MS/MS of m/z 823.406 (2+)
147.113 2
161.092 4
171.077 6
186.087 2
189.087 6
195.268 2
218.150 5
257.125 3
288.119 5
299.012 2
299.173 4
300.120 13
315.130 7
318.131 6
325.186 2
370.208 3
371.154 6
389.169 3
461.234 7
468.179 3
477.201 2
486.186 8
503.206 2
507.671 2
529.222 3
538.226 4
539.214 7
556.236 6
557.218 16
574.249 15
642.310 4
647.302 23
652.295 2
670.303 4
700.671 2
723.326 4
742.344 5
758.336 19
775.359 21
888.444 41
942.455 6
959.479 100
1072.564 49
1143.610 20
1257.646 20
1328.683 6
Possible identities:
  TSEANAIAIQGENEAK: 99%
Calculated monoisotopic mass: 1644.7955 Da; Explained intensity: 91%; Source protein: Flotillin (SAMN05444388_10855, A0A1M5R9L7); Residues: 269-284; Taxon: Flavobacterium johnsoniae; Neutral mass: 1644.797 Da; Order not fixed by the main ion series: T1-S2, G11-E12, N13-E14
Fragment assignments:
147.113 2 y1
161.092 4 a2
171.077 6 b2-H2O
186.087 2 AN internal
189.087 6 b2
195.268 2 ?
218.150 5 y2
257.125 3 ANA internal
288.119 5 SEA internal
299.012 2 ?
299.173 4 NAI internal
300.120 13 b3-H2O
315.130 7 EAN internal
318.131 6 b3
325.186 2 ?
370.208 3 ANAI internal
371.154 6 b4-H2O
389.169 3 b4
461.234 7 y4
468.179 3 ?
477.201 2 ?
486.186 8 b5-NH3
503.206 2 b5
507.671 2 ?
529.222 3 ?
538.226 4 ?
539.214 7 ?
556.236 6 b6-H2O
557.218 16 b6-NH3
574.249 15 b6
642.310 4 ?
647.302 23 y6
652.295 2 ?
670.303 4 b7-NH3
700.671 2 ?
723.326 4 ?
742.344 5 ?
758.336 19 y7-NH3
775.359 21 y7
888.444 41 y8
942.455 6 y9-NH3
959.479 100 y9
1072.564 49 y10
1143.610 20 y11
1257.646 20 y12
1328.683 6 y13

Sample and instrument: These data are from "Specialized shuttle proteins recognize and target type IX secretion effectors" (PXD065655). Source organism: Flavobacterium johnsoniae. Experimental condition: strain: CJ1827 (streptomycin-resistant derivative of ATCC 17061); material: cell lysate; medium: Casitone Yeast Extract (CYE); extract: anti-GFP co-immunoprecipitation after DSSO cross-linking. Protein cleavage by trypsin. Measurements were performed with Q Exactive Plus as the instrument. Where isotope peaks gave a fragment's charge, it was converted to its singly charged m/z.